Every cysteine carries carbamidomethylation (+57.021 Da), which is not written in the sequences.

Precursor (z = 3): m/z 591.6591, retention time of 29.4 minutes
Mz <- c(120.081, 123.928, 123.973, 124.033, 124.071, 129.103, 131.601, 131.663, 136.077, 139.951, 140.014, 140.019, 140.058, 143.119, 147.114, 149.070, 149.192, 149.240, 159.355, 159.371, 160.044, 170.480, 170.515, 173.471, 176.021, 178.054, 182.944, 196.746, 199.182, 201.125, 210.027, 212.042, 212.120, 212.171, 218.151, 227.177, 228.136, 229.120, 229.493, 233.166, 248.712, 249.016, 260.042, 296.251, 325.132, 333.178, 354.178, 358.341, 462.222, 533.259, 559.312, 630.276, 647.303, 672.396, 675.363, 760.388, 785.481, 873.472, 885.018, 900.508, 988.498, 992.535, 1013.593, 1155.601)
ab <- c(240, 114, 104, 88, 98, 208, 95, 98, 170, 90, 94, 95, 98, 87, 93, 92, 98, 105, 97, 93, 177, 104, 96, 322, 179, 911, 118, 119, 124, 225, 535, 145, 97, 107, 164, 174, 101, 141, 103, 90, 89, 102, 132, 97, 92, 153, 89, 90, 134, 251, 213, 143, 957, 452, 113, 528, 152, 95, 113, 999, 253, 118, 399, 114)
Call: KSTLEILDIINAEDAK
Confidence: very high, 99%
Monoisotopic mass: 1771.9567 Da | Share of listed intensity explained: 49% | Backbone bonds with an ion: 11 of 15 | Residues whose order the peaks leave open: K1-E5
Ion assignments: y1 +K at 147.114; y2 +A at 218.151; y3 +D at 333.178; y4 +E at 462.222; y5 +A at 533.259; y6 +N at 647.303; y7 +I at 760.388; y8 +I at 873.472; y9 +D at 988.498; b5 at 559.312; b6 +I at 672.396; b7 +L at 785.481; b8 +D at 900.508; b9 +I at 1013.593; y1-18 at 129.103; y2-17 at 201.125; y6-17 at 630.276; int. IL-28 at 199.182; int. IL at 227.177; int. IN at 228.136; int. LD at 229.120

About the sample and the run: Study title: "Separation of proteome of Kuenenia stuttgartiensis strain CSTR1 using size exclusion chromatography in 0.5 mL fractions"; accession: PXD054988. Species of origin: Candidatus Kuenenia stuttgartensis. Conditions of this sample: run type: fraction series; strain: CSTR1; material: cell extract; extract: size exclusion fraction F18 (0.5 mL); fraction: F18. Digestion enzyme: trypsin. Spectra from Orbitrap Fusion, fragmentation method HCD.